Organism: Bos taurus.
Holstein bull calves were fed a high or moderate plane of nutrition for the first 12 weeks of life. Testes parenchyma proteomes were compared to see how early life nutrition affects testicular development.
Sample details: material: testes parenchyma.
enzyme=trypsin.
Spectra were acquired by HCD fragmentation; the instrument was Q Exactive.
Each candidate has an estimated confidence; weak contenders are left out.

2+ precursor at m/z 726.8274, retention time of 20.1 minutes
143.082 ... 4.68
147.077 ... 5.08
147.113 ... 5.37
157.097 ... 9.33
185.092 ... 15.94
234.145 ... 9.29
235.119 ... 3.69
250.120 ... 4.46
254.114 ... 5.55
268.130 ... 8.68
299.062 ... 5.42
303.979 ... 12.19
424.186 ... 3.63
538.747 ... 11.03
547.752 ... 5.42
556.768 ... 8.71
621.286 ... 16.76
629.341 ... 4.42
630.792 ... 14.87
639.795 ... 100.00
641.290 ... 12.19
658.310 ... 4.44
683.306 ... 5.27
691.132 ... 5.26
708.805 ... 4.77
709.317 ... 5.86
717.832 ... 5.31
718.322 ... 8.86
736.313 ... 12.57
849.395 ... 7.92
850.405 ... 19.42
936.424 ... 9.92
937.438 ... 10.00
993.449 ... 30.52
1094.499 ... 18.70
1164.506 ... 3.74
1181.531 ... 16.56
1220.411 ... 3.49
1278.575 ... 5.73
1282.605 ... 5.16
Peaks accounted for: y(1) +K 147.11; y(2) +S 234.15; y(6) 621.29; y(7) +D 736.31; y(8) +L 849.40; y(9) +S 936.42; y(10) +G 993.45; y(11) +T 1094.50; y(11)++ 547.75; y(12) +S 1181.53; y(13) +P 1278.58; y(13)++ 639.80; y(14)++ +S 683.31; y(11)-H2O++ 538.75; y(12)-NH3 1164.51; y(13)-H2O++ 630.79; b(3)-H2O 254.11; a(2) 147.08; int(SP-CO) 157.10; int(SP) 185.09
Rank 1: SSPSTGSLDSGNESK
Est. probability: 0.99
Modifications: none | Precursor mass error: +1.8 ppm | Share of listed intensity explained: 69% | Backbone bonds with an ion: 11 of 14 | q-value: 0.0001 | Taxon: Bos taurus | Measured neutral mass: 1451.640 Da